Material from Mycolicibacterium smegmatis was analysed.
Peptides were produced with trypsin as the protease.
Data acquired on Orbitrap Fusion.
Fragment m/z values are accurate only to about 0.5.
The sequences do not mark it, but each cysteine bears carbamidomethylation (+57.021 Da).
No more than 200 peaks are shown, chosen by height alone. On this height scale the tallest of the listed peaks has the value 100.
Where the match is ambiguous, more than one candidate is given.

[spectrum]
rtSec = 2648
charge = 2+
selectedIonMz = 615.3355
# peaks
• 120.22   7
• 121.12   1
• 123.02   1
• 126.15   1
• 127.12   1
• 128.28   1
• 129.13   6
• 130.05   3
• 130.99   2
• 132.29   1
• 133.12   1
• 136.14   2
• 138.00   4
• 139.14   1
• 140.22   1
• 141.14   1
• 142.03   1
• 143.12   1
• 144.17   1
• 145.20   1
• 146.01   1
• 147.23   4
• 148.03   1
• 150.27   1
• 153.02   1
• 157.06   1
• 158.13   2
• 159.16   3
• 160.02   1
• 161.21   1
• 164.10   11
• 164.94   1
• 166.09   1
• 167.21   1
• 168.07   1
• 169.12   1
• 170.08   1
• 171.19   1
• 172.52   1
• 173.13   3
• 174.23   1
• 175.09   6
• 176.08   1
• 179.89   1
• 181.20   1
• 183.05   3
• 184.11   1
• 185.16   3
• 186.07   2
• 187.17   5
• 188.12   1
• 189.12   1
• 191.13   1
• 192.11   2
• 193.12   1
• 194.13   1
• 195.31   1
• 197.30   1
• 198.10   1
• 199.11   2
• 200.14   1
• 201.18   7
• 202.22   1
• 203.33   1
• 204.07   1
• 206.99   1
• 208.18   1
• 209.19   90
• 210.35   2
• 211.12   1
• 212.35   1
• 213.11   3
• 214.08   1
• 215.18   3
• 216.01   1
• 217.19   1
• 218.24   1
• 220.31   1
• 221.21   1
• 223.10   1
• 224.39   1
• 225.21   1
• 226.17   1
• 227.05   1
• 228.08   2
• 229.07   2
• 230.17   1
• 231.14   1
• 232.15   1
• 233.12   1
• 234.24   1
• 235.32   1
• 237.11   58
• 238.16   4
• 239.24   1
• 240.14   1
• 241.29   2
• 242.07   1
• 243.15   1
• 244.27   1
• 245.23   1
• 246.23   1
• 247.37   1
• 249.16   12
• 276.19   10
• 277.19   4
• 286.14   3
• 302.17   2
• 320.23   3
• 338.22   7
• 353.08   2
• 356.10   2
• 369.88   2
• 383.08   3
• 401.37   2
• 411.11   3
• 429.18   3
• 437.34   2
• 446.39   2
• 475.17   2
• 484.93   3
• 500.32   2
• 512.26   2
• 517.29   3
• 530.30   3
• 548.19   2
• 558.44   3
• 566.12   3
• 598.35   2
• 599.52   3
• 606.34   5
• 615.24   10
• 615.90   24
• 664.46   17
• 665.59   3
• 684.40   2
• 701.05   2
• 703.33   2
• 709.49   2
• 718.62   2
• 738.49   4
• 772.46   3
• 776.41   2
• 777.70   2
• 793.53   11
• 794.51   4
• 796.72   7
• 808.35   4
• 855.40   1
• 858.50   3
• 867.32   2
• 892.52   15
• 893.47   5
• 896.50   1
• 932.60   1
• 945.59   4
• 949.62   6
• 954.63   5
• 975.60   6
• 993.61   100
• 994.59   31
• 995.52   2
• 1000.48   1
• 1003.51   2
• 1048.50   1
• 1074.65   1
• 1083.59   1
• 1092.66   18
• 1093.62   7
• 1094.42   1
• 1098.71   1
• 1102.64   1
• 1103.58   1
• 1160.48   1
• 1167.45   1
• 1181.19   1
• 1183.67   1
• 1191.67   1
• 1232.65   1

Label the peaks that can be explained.
993.61 = y9, 209.19 = a2, 237.11 = b2, 994.59 = y9 isotope, 1092.66 = y10, 664.46 = y6, 892.52 = y8, 793.53 = y7, 276.19 = y2, 1093.62 = y10 isotope, 120.22 = imm. F, 338.22 = b3, 975.60 = y9-H2O, 175.09 = y1, 954.63 = b9, 893.47 = y8 isotope, 794.51 = y7 isotope, 517.29 = y5, 320.23 = b3-H2O, 665.59 = y6 isotope, 500.32 = y5-NH3, 437.34 = b4, 158.13 = y1-NH3

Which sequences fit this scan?
HVTVEFALGTR (confidence 99%)

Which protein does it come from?
Fatty acid synthase (MSMEI_4637, I7GCU8), residues 1915 to 1925.

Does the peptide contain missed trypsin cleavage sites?
Missed cleavages: none.

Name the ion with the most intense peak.
The peak at m/z 993.61 is assigned to y9, which represents the last 9 residues (TVEFALGTR), charge 1+.